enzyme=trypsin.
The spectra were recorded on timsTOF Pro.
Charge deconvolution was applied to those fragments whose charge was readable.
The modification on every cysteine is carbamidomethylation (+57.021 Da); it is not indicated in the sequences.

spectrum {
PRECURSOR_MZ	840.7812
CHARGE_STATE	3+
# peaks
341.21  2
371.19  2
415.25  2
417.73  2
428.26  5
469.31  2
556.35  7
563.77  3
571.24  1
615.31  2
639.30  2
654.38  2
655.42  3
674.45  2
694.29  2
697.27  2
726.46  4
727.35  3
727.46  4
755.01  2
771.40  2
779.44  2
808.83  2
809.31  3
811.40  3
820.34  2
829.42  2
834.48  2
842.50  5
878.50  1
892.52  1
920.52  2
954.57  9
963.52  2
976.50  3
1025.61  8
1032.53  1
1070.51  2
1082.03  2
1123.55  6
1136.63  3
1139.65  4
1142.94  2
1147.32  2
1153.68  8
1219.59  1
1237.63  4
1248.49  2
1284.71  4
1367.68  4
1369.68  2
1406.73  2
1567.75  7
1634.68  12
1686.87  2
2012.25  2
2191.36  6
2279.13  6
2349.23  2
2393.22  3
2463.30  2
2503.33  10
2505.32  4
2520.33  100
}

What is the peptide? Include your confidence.
KLVQTTYECLMQAIDAVKPGVR
Reliability: 0.99

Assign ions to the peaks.
428.26 [y4], 469.31 [b4], 556.35 [y5], 654.38 [b6-NH3], 655.42 [y6], 726.46 [y7], 834.48 [b7], 954.57 [y9], 963.52 [b8], 1025.61 [y10], 1082.03 [y19-NH3(2+)], 1123.55 [b9], 1136.63 [y11-NH3], 1153.68 [y11], 1219.59 [b10-NH3], 1284.71 [y12], 1367.68 [b11], 1686.87 [y15], 2279.13 [y20], 2520.33 [prec]

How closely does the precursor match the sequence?
Calculation gives m/z 840.7819, hence an error of -0.9 ppm.

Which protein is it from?
Methionine aminopeptidase 1 (Metap1, Q8BP48), residues 247 to 268; it is shared, with other genes numbering 1.

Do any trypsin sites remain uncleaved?
Yes; the enzyme missed 1, after K1.

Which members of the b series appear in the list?
b4, b7, b8, b9 and b11.